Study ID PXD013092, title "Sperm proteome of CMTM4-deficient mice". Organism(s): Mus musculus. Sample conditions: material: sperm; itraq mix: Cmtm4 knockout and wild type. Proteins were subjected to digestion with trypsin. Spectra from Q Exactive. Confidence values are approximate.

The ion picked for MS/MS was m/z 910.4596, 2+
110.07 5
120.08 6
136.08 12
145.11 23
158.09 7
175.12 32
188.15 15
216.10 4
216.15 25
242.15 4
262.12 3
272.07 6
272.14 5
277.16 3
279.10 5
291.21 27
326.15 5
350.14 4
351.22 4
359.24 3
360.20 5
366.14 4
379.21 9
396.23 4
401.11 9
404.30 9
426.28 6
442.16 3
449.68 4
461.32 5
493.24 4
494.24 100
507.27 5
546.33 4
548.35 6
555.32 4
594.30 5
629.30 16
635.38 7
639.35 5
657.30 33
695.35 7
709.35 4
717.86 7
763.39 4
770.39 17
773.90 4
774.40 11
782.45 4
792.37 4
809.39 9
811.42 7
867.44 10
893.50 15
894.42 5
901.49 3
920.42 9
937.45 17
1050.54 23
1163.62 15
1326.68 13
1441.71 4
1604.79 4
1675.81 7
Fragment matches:
| m/z | ion |
|---|---|
| 120.08 | Imm-F |
| 136.08 | Imm-Y |
| 145.11 | intact tag |
| 158.09 | y1-NH3 |
| 175.12 | y1 |
| 188.15 | a1 |
| 216.10 | int. NT |
| 216.15 | b1 |
| 242.15 | int. IQ |
| 272.14 | y2-NH3 |
| 277.16 | int. YL |
| 279.10 | int. YD |
| 351.22 | a2 |
| 360.20 | y3 |
| 379.21 | b2 |
| 442.16 | int. YDY |
| 494.24 | b3 |
| 507.27 | y4 |
| 594.30 | y5 |
| 629.30 | a4 |
| 657.30 | b4 |
| 695.35 | y6 |
| 770.39 | b5 |
| 792.37 | y7-NH3 |
| 809.39 | y7 |
| 920.42 | y8-NH3 |
| 937.45 | y8 |
| 1050.54 | y9 |
| 1163.62 | y10 |
| 1326.68 | y11 |
| 1441.71 | y12 |
| 1604.79 | y13 |
Likeliest peptide: (+144.10)-AYDYLIQNTSFANR
Reliability: near certain, 99%
Mods: an iTRAQ 4-plex tag on the N-terminus
Cleavages seen: 12 of 13
Protein match: Tripeptidyl-peptidase 2 (Tpp2, Q64514)
Location: 507-520
Species: Mus musculus
Order taken from the database: A12-N13